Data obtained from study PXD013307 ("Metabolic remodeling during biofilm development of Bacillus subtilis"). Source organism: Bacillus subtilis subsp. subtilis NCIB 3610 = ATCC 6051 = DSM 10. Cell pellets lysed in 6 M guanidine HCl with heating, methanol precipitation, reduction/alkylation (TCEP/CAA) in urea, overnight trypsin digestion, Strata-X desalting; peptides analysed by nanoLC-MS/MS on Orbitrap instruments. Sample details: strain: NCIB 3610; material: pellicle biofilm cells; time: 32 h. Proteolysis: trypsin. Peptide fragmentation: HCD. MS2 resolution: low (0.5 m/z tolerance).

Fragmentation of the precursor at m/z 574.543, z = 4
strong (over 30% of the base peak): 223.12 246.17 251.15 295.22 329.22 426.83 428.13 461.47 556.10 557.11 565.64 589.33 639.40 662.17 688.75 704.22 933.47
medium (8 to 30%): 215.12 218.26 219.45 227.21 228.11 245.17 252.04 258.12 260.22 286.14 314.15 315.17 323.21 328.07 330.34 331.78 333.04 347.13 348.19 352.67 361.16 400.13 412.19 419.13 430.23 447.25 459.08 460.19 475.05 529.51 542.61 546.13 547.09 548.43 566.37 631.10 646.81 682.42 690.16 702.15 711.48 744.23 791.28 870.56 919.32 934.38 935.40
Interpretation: HLPAQDEQVFNAIKN(deam)ERER, fairly confident or HLPAQDEQVFNAIKNER(cit)ER, doubtful
The fragments leave the site open.
Calculated monoisotopic mass: 2294.1404 Da
Bonds covered: 11 of 18
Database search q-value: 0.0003
Protein match: Serine hydroxymethyltransferase (glyA, P39148)
Species: Bacillus subtilis
Observed mass: 2294.143 Da
Matched peaks (top candidate): 223.12 a2, 251.15 b2, 295.22 y4^2+, 331.78 b6^2+, 348.19 b3, 419.13 b4, 426.83 y10^3+, 460.19 y3, 565.64 y9^2+, 589.33 y4, 639.40 y10^2+, 662.17 b6, 688.75 y11^2+, 704.22 y5, 791.28 b7, 919.32 b8